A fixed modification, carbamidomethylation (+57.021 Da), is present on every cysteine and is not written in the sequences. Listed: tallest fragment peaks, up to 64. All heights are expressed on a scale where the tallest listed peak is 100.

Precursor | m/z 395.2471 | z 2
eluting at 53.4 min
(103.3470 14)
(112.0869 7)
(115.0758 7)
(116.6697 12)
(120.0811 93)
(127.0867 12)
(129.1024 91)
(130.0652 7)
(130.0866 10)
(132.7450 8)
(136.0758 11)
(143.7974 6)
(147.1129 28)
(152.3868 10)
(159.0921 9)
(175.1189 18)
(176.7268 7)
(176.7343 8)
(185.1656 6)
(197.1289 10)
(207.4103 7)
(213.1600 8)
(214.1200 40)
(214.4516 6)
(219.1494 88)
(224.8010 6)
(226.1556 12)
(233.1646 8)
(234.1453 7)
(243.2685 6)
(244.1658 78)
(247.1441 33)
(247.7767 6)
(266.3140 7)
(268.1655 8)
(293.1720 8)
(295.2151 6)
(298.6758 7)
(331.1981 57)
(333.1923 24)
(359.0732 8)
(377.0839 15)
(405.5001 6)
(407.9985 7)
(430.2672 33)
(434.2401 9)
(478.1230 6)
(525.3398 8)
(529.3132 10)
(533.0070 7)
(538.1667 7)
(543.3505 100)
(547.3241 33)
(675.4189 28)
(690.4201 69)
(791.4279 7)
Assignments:
120.0811: immonium F
129.1024: y1-H2O
130.0866: y1-NH3
147.1129: y1
185.1656: int(IV-CO)
213.1600: int(IV)
219.1494: a2
226.1556: y2-H2O
244.1658: y2
247.1441: b2
331.1981: y3
430.2672: y4
525.3398: y5-H2O
543.3505: y5
690.4201: y6
Potential peptides:
#1 VFIVSPK	near certain
Modified residues: none; Calculated monoisotopic mass: 788.4796 Da; Mass error: +0.0 ppm; Bonds covered: 6 of 6; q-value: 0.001; Precursor neutral mass: 788.480 Da; Order taken from the database: none

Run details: Enzyme: trypsin. Recorded on Q Exactive HF.